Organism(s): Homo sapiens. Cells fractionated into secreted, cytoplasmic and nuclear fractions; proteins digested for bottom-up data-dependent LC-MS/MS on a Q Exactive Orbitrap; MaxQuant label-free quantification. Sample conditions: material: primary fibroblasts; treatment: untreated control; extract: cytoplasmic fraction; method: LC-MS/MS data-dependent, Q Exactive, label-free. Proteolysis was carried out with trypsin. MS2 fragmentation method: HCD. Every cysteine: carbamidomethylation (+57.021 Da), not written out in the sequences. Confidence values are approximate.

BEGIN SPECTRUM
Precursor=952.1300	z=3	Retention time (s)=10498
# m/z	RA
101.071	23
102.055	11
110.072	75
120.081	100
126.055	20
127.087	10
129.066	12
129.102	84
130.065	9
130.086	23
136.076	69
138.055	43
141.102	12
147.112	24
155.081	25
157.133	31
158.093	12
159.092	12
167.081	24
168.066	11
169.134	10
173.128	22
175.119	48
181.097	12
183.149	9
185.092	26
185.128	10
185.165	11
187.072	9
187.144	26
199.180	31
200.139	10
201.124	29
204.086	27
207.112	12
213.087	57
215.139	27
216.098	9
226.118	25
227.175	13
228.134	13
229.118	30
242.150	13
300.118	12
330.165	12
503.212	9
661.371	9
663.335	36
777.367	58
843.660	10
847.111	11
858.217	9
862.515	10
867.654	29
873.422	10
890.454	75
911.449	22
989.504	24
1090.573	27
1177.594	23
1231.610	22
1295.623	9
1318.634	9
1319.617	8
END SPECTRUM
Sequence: LLNETRDM[Oxidation]LESPDFSTVLNTCLNR (90%)
Modifications: oxidation on M8; Molecular formula: C119H196N34O43S2; Cleavages seen: 9 of 23; Species: Homo sapiens; Precursor neutral mass: 2853.368 Da; Residues the ladder does not order: N3-E10, P12-F14, T16-V17, T20-N23
Peaks accounted for:
- 102.055: E immonium
- 120.081: F immonium
- 158.093: y1-NH3+
- 175.119: y1+
- 199.180: a2+
- 227.175: b2+
- 300.118: int. SPD
- 330.165: int. LES
- 663.335: y5+
- 777.367: y6+
- 873.422: y7-NH3+
- 890.454: y7+
- 1090.573: y9+
- 1177.594: y10+
- 1231.610: b10+
- 1318.634: b11+